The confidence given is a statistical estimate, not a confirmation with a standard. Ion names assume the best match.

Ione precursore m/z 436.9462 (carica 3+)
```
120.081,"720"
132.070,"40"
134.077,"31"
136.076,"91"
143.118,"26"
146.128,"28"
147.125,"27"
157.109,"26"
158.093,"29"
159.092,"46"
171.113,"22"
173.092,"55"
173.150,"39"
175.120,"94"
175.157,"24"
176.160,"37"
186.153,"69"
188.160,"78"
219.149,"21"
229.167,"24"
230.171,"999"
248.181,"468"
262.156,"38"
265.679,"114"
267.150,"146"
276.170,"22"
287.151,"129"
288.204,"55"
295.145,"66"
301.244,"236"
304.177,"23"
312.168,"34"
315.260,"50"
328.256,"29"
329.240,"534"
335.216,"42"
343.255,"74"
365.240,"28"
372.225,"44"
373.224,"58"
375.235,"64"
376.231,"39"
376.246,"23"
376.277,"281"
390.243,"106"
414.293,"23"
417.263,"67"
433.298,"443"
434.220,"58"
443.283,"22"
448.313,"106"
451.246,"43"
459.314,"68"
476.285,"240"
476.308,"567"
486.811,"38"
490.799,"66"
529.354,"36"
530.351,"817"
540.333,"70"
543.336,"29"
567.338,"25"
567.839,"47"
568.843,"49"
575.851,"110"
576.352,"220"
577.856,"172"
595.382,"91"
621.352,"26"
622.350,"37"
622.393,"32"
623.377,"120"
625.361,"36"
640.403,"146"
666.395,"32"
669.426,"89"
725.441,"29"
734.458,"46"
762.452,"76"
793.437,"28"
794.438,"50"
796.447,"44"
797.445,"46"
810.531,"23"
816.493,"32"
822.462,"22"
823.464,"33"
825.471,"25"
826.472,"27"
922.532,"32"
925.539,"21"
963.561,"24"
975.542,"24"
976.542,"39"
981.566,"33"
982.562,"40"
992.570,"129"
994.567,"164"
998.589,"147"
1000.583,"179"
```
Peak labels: 376.277 -> y1 +K[+229.1629], 433.298 -> y2 +G, 530.351 -> y3 +P, 265.679 -> y3^2, 417.263 -> y5^2 +FR, 490.799 -> y6^2 +F, 329.240 -> b1 +[+229.1629]-V, 476.308 -> b2 +F, 623.377 -> b3 +F, 390.243 -> b4^2 +R, 669.426 -> y4-NH3, 335.216 -> y4-NH3^2, 816.493 -> y5-NH3, 963.561 -> y6-NH3, 762.452 -> b4-NH3, 301.244 -> a1, 448.313 -> a2, 595.382 -> a3, 267.150 -> internal-FF-CO, 295.145 -> internal-FF, 304.177 -> internal-FR, 451.246 -> internal-FFR, 120.081 -> Imm-F, 230.171 -> cleaved tag
Sequences that fit:
  [+229.1629]-VFFRPGK[+229.1629] (99%)
Mass error: +3.7 ppm
Protein match: Unconventional myosin-VI (Myo6, Q64331)
Location: 756-762
Species: Mus musculus
Measured neutral mass: 1307.817 Da
Residues the ladder does not order: none

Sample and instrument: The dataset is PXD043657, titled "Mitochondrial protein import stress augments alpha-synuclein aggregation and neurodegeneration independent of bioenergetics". This one is from Mus musculus. Experimental condition: material: spinal cord, Triton X-100 insoluble fraction; extract: 0.5% Triton X-100 insoluble fraction. Proteins were digested with trypsin. Measurements were performed with Orbitrap Fusion Lumos as the instrument.